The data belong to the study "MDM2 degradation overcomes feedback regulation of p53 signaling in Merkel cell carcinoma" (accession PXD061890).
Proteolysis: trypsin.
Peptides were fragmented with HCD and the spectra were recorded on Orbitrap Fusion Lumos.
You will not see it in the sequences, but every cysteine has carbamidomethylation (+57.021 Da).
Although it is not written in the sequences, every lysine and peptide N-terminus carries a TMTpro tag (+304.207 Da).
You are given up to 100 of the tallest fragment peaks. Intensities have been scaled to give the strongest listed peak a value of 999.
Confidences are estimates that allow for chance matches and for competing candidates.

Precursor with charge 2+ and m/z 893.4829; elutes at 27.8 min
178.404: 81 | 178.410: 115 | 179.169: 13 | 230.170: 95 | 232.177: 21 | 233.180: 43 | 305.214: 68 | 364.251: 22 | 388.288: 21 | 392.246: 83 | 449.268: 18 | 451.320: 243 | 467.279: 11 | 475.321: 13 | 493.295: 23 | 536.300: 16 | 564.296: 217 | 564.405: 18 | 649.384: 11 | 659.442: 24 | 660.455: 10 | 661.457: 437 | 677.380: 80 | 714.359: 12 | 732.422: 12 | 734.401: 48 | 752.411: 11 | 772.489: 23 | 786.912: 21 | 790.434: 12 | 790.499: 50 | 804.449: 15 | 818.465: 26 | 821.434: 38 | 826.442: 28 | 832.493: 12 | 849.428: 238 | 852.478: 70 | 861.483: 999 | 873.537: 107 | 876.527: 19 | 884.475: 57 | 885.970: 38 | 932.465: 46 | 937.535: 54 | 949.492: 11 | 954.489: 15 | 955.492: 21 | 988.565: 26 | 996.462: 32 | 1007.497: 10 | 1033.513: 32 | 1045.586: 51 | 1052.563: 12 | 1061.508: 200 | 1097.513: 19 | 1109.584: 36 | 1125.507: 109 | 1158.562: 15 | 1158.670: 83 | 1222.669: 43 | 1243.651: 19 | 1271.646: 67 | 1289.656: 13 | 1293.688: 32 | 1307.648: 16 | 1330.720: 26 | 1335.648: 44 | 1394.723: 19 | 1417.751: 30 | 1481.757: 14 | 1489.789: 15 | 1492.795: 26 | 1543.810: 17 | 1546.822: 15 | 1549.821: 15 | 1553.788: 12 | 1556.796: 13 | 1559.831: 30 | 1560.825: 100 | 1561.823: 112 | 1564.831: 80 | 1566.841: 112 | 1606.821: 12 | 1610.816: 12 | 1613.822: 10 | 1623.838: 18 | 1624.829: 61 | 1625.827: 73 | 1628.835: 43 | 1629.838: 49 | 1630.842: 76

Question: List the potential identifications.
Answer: SGDLGDM(ox)EPLK, 0.99

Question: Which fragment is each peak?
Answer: prec-CH4SO²⁺ 861.483 | y3 661.457 | y1 451.320 | b6 849.428 | b3 564.296 | b8-CH4SO 1061.508 | b8 1125.507 | y5-CH4SO 873.537 | b1 392.246 | y8-CH4SO 1158.670 | b4 677.380 | cleaved tag 305.214 | b10-CH4SO 1271.646 | prec-H2O²⁺ 884.475 | y5 937.535 | y7-CH4SO 1045.586 | y4 790.499 | b5 734.401 | b7-CH4SO 932.465 | b10 1335.648 | y8 1222.669 | a6 821.434 | y7 1109.584 | b7 996.462 | y6-CH4SO 988.565 | y10-CH4SO 1330.720 | y4-H2O 772.489 | a1 364.251 | y10 1394.723 | a8 1097.513 | b2 449.268 | y2 564.405 | a3 536.300 | a10 1307.648 | b9-CH4SO 1158.562 | y6 1052.563 | a4 649.384

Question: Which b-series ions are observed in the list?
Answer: b1, b2, b3, b4, b5, b6, b7, b8 and b10.

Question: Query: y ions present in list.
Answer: y1, y2, y3, y4, y5, y6, y7, y8 and y10.